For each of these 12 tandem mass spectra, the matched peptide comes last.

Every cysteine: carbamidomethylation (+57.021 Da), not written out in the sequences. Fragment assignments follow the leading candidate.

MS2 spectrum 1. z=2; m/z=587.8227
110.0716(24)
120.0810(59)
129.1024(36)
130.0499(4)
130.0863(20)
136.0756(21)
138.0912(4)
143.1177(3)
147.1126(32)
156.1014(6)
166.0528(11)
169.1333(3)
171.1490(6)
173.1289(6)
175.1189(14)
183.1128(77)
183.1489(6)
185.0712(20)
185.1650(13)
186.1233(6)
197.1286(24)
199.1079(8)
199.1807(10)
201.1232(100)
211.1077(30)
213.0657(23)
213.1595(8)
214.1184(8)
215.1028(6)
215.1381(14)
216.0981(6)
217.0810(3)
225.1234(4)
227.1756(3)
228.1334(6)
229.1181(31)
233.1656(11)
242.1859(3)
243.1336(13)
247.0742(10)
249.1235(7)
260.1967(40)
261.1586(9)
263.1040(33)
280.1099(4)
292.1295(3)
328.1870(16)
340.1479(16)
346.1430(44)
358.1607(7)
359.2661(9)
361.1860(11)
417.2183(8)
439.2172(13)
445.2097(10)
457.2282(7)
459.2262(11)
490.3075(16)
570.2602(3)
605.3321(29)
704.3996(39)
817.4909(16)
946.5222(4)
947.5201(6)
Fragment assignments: y1-H2O (129.1024); y1-NH3 (130.0863); y1 (147.1126); a2 (201.1232); b2-H2O (211.1077); b2 (229.1181); y2-H2O (242.1859); y2 (260.1967); int. IVD (328.1870); b3-H2O (340.1479); int. VDM (346.1430); b3 (358.1607); y3 (359.2661); int. VDMV (445.2097); int. EIVD (457.2282); int. IVDM (459.2262); y4 (490.3075); y5 (605.3321); y6 (704.3996); y7 (817.4909); y8 (946.5222)
Best candidate: EVEIVDMVLK
Certainty: confident

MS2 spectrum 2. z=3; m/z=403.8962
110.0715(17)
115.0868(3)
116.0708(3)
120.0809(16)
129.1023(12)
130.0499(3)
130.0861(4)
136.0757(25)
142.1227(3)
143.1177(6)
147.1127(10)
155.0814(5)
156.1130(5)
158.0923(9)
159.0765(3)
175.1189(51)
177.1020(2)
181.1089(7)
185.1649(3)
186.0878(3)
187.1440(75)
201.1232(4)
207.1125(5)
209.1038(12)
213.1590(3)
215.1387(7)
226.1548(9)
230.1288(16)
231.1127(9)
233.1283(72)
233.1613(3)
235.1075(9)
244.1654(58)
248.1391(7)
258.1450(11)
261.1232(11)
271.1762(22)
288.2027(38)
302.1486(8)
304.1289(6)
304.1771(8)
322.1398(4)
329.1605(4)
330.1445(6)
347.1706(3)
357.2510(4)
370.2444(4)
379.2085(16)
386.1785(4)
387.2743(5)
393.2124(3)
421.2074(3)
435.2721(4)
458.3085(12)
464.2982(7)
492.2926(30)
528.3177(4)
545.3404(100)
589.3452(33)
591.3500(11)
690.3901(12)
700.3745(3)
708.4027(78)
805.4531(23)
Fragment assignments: imm H (110.0715); imm F (120.0809); y1-NH3 (158.0923); y1 (175.1189); a2 (181.1089); b2 (209.1038); y2-NH3 (271.1762); y2 (288.2027); int. PGF (302.1486); b3-H2O (304.1771); b4 (379.2085); y3 (435.2721); a5 (464.2982); b5 (492.2926); y5 (589.3452); b7-H2O (700.3745)
Best candidate: HALGLEPGFIR
Certainty: confident

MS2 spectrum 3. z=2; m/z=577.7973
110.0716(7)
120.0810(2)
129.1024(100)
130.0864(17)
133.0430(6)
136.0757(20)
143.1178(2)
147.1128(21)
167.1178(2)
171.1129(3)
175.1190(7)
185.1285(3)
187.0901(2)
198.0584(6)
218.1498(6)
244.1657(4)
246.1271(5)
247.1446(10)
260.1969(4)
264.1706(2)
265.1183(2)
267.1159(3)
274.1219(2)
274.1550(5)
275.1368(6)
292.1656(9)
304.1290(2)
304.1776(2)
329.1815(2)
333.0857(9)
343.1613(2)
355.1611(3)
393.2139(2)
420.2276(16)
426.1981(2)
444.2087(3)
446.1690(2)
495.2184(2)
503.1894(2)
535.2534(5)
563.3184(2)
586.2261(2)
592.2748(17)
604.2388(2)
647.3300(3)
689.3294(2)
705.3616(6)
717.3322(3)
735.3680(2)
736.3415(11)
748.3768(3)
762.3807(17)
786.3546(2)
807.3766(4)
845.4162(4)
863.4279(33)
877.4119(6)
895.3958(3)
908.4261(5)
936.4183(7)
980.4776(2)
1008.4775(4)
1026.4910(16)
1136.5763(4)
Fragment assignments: y1-H2O (129.1024); y1-NH3 (130.0864); imm C(cam) (133.0430); imm Y (136.0757); int. GI-CO (143.1178); y1 (147.1128); int. GI (171.1129); int. CI-CO (246.1271); y2 (260.1969); a2 (264.1706); int. YT (265.1183); int. CI (274.1219); b2-H2O (274.1550); b2-NH3 (275.1368); b2 (292.1656); int. TGIG (329.1815); int. GDC (333.0857); int. GIGD (343.1613); b3 (393.2139); y3 (420.2276); int. IGDC (446.1690); y4 (535.2534); b5 (563.3184); y5 (592.2748); y6 (705.3616); b7 (735.3680); y7 (762.3807); y8-H2O (845.4162); y8 (863.4279); b8 (895.3958); b9 (1008.4775); y9 (1026.4910)
Best candidate: KYTGIGDCIK
Certainty: confident

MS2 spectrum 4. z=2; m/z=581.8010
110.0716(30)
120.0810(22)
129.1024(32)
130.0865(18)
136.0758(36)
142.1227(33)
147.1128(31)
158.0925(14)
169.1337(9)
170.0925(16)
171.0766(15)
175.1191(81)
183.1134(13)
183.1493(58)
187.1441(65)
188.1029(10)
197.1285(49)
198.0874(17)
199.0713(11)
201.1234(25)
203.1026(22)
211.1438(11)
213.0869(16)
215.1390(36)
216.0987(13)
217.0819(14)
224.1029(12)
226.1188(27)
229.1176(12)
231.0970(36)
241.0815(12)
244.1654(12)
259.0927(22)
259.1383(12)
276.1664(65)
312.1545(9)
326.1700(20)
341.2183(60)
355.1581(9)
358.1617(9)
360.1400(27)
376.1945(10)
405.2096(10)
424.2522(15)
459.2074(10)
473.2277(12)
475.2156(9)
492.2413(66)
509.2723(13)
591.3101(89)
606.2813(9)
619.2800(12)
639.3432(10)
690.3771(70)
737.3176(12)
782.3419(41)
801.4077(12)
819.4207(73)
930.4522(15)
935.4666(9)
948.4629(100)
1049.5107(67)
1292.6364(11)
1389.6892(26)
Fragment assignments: y1-NH3 (158.0925); y1 (175.1191); a2 (187.1441); b2-H2O (197.1285); int. SE-H2O (199.0713); int. EV-CO (201.1234); int. TE-CO (203.1026); int. TE-H2O (213.0869); b2 (215.1390); int. SE (217.0819); int. EV (229.1176); int. TE (231.0970); int. EE-H2O (241.0815); int. EE (259.0927); y2-NH3 (259.1383); y2 (276.1664); b3-H2O (326.1700); int. EEV (358.1617); int. TEE (360.1400); y3 (405.2096); int. TEEV (459.2074); b4 (473.2277); y4-NH3 (475.2156); y4 (492.2413); y5 (591.3101); y6 (690.3771); y7-H2O (801.4077); y7 (819.4207); y8-H2O (930.4522); y8 (948.4629); y9 (1049.5107)
Best candidate: ITEEVVSETR
Certainty: confident

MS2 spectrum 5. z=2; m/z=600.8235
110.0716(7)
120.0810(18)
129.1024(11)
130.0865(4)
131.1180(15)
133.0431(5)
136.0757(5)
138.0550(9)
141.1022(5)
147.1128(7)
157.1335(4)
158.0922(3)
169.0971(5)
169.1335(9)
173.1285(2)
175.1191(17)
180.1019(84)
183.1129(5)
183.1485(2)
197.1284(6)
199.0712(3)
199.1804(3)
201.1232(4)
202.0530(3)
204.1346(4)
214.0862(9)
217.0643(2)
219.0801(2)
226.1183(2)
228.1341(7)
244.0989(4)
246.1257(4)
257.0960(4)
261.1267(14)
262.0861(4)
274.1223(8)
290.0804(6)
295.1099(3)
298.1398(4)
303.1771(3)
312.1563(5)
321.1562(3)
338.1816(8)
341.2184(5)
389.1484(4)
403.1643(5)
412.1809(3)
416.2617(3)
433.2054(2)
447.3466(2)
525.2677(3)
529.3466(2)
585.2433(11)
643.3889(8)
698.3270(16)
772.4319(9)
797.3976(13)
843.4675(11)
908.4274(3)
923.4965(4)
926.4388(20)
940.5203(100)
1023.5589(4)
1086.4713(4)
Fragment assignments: y1-NH3 (158.0922); y1 (175.1191); b2-CH4SO (197.1284); b2 (261.1267); int. PAE (298.1398); y2 (303.1771); int. NLL (341.2184); int. PAEN (412.1809); y3 (416.2617); int. PAENL (525.2677); y4 (529.3466); y5 (643.3889); y6 (772.4319); y7 (843.4675); y8-NH3 (923.4965); y8 (940.5203); y9-CH4SO (1023.5589)
Best candidate: IM[Oxidation]PAENLLQR
Certainty: confident

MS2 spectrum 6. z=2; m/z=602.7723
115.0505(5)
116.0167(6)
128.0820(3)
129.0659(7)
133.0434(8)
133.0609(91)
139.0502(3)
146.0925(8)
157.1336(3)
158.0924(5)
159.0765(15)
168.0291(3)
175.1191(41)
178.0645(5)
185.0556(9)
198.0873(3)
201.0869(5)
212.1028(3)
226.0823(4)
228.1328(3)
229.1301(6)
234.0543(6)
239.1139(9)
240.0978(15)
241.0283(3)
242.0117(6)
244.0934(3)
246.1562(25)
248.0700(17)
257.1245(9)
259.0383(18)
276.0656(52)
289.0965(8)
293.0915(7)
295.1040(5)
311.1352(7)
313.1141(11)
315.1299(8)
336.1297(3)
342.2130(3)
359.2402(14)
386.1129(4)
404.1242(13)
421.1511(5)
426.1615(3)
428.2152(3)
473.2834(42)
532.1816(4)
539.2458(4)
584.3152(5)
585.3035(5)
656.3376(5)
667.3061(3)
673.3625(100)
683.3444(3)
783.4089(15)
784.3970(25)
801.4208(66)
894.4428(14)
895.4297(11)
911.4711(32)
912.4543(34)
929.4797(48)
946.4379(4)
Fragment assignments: imm C(cam) (133.0434); y1-NH3 (158.0924); y1 (175.1191); int. AE (201.0869); int. EN-H2O (226.0823); int. NL (228.1328); y2-NH3 (229.1301); int. EN (244.0934); y2 (246.1562); a2 (248.0700); int. QQ (257.1245); b2 (276.0656); int. CQ (289.0965); int. AEN (315.1299); y3-NH3 (342.2130); y3 (359.2402); b3-H2O (386.1129); b3 (404.1242); int. AENL (428.2152); y4 (473.2834); b4 (532.1816); y5-H2O (584.3152); y5-NH3 (585.3035); y6-NH3 (656.3376); y6 (673.3625); y7-H2O (783.4089); y7-NH3 (784.3970); y7 (801.4208); y8-H2O (911.4711); y8-NH3 (912.4543); y8 (929.4797)
Best candidate: DCQQAENLAR
Certainty: confident

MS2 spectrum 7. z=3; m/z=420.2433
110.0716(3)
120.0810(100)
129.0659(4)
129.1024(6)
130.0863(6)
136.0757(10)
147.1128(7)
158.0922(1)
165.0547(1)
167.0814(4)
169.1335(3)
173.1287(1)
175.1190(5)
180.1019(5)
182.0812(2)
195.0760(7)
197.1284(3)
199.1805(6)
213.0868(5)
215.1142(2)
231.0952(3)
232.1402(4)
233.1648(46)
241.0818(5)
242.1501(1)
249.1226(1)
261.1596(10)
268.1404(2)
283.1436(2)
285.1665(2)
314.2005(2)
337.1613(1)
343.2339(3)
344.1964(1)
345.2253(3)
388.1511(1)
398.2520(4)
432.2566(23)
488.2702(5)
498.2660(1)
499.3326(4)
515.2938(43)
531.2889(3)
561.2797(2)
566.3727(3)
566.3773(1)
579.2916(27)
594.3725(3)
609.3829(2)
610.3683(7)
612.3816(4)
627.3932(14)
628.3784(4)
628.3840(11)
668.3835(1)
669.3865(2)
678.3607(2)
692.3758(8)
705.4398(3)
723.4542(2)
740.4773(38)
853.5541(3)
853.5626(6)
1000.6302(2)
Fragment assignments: imm F (120.0810); y1-H2O (129.1024); y1-NH3 (130.0863); y1 (147.1128); int. PV-CO (169.1335); int. PV (197.1284); a2 (231.0952); int. FI-CO (233.1648); b2-H2O (241.0818); int. IQ (242.1501); int. FI (261.1596); int. QR (285.1665); y5^2 (314.2005); y3 (343.2339); b3-H2O (388.1511); int. IQR (398.2520); b8-H2O^2 (498.2660); y4 (499.3326); y5-NH3 (610.3683); y5 (627.3932); y6-NH3 (723.4542); y6 (740.4773); y7 (853.5626); y8 (1000.6302)
Best candidate: EEFIIQRPVK
Certainty: confident

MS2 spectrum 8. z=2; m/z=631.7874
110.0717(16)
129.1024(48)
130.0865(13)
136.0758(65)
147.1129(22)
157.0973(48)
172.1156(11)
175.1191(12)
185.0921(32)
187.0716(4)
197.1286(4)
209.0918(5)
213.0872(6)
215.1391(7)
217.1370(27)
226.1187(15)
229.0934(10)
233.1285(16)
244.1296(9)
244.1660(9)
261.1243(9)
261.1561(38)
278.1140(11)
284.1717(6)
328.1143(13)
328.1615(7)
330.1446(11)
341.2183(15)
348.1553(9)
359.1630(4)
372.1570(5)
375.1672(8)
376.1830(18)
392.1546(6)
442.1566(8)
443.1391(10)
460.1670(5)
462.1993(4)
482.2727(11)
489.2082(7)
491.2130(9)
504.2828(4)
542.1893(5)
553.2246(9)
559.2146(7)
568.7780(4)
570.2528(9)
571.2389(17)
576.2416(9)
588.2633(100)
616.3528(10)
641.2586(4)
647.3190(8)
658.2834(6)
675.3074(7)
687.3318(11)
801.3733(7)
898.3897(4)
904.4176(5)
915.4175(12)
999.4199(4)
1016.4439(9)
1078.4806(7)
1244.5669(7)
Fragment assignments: y1-H2O (129.1024); y1-NH3 (130.0865); imm Y (136.0758); y1 (147.1129); a2 (157.0973); b2 (185.0921); int. VP (197.1286); int. PD (213.0872); int. NN (229.0934); int. PY-CO (233.1285); y2-NH3 (244.1296); int. PY (261.1243); y2 (261.1561); int. YN (278.1140); int. PDD (328.1143); int. NNV (328.1615); b3-H2O (330.1446); b3 (348.1553); int. PYN (375.1672); y3 (376.1830); int. YNN (392.1546); int. PDDN (442.1566); b4 (462.1993); int. PYNN (489.2082); y4 (491.2130); b5-NH3 (559.2146); y5-H2O (570.2528); y5-NH3 (571.2389); b5 (576.2416); y5 (588.2633); a6 (647.3190); b6-NH3 (658.2834); b6 (675.3074); y6 (687.3318); y7 (801.3733); y8-NH3 (898.3897); y8 (915.4175); y9 (1078.4806)
Best candidate: SPYNNVPDDNK
Certainty: confident

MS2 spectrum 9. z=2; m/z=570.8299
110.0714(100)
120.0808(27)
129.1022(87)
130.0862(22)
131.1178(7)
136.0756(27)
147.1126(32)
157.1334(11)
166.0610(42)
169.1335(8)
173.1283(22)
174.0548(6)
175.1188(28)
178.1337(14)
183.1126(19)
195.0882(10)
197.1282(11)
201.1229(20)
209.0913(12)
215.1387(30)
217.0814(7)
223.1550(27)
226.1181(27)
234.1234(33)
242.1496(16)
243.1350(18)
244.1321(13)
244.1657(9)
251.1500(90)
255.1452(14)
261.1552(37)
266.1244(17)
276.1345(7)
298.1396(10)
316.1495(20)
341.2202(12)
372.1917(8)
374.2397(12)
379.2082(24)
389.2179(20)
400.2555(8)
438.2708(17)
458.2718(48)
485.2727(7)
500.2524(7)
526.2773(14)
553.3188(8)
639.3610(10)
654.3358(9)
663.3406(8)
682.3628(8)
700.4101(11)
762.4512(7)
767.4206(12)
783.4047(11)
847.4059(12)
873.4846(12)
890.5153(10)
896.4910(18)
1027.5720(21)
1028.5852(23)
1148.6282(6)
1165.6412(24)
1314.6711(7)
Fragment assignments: imm H (110.0714); imm F (120.0808); y1-H2O (129.1022); y1-NH3 (130.0862); y1 (147.1126); a2 (223.1550); y2-NH3 (244.1321); b2 (251.1500); y2 (261.1552); y3 (374.2397); b3 (379.2082); int. QFL (389.2179); y4-NH3 (485.2727); b4 (526.2773); b5 (639.3610); y6 (762.4512); b6 (767.4206); y7-NH3 (873.4846); y7 (890.5153); y8 (1027.5720)
Best candidate: LHQFLQINK
Certainty: confident

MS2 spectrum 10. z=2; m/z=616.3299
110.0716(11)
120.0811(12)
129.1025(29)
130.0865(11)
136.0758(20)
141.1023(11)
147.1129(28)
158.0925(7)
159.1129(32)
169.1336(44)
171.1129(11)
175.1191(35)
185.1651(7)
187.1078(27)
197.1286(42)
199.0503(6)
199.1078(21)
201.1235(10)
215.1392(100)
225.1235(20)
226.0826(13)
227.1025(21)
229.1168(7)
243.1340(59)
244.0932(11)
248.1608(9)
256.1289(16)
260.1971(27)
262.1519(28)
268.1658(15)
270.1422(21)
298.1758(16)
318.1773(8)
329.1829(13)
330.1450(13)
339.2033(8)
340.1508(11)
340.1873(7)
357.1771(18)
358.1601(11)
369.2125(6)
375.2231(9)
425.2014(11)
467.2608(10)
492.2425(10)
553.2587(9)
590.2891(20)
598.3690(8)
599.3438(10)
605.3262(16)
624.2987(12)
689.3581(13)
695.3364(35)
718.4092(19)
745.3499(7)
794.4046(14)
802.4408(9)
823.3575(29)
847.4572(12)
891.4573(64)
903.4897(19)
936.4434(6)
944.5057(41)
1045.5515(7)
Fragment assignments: y1-NH3 (158.0925); a2 (159.1129); y1 (175.1191); b2 (187.1078); y2 (262.1519); b3-H2O (270.1422); int. VTP (298.1758); int. PEI (340.1873); y4 (492.2425); y5 (605.3262); y6 (718.4092); y7 (847.4572); y8 (944.5057); y9 (1045.5515)
Best candidate: SVTPEIITESR
Certainty: confident

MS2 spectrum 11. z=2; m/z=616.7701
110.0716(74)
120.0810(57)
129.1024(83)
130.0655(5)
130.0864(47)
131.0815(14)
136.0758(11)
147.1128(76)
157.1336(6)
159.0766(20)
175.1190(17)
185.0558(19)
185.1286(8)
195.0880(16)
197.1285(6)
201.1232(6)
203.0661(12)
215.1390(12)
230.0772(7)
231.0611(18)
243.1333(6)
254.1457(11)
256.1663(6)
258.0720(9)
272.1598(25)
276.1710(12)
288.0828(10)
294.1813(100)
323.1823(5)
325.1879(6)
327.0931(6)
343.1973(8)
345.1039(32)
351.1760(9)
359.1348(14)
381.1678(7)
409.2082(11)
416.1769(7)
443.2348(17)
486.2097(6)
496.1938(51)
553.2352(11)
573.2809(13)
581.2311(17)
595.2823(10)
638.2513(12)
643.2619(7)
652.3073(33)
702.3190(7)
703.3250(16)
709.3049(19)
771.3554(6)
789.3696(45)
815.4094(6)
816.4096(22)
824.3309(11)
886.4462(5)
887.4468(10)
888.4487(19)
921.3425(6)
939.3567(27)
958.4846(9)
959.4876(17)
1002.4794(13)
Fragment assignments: imm H (110.0716); imm F (120.0810); y1-H2O (129.1024); y1-NH3 (130.0864); y1 (147.1128); int. HG (195.0880); a2 (203.0661); int. DGG (230.0772); b2 (231.0611); y2-H2O (276.1710); b3 (288.0828); y2 (294.1813); b4-H2O (327.0931); b4 (345.1039); int. GGVH (351.1760); int. GWD (359.1348); int. HGW (381.1678); y3 (409.2082); int. HGWD (496.1938); a6 (553.2352); b6 (581.2311); y4 (595.2823); b7 (638.2513); y5 (652.3073); y6-H2O (771.3554); y6 (789.3696); b8 (824.3309); b9-H2O (921.3425); b9 (939.3567); y9 (1002.4794)
Best candidate: DDGGVHGWDFK
Certainty: confident

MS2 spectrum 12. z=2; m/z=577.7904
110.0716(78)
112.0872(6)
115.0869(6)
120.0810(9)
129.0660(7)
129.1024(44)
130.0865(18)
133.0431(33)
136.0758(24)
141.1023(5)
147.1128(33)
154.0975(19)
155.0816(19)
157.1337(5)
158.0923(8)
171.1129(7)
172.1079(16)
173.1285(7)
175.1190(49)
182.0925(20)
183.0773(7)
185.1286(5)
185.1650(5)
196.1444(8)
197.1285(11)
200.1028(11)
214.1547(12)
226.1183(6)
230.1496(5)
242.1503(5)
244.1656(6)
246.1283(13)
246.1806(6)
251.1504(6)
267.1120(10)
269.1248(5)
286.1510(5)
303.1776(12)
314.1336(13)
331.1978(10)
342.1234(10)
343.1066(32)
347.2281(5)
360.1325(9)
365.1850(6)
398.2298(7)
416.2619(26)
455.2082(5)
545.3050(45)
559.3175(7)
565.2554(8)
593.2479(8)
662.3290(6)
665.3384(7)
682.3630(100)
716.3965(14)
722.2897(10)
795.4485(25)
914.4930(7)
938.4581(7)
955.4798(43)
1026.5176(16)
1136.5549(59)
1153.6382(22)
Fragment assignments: imm H (110.0716); imm R-NH3 (112.0872); imm C(cam) (133.0431); y1-NH3 (158.0923); a2 (172.1079); y1 (175.1190); b2-H2O (182.0925); b2-NH3 (183.0773); b2 (200.1028); int. LQ-CO (214.1547); int. LQ (242.1503); int. LH (251.1504); y2-NH3 (286.1510); y2 (303.1776); b3-H2O (342.1234); b3-NH3 (343.1066); b3 (360.1325); y6^2 (398.2298); y3 (416.2619); b4-H2O (455.2082); y4 (545.3050); b5-NH3 (593.2479); y5-NH3 (665.3384); y5 (682.3630); b6-NH3 (722.2897); y6 (795.4485); y7-NH3 (938.4581); y7 (955.4798); y8 (1026.5176)
Best candidate: QACLHELQR
Certainty: confident

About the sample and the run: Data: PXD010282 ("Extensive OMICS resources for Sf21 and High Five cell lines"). The study covers Spodoptera frugiperda and Trichoplusia ni. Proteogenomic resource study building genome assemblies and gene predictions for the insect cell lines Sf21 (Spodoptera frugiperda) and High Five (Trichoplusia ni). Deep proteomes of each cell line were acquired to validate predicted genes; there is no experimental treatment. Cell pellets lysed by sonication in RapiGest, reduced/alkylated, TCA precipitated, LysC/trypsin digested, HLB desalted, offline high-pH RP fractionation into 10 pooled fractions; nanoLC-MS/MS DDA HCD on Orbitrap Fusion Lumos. Digest: trypsin. Fragment peaks have been charge-reduced to 1+ wherever their charge could be determined.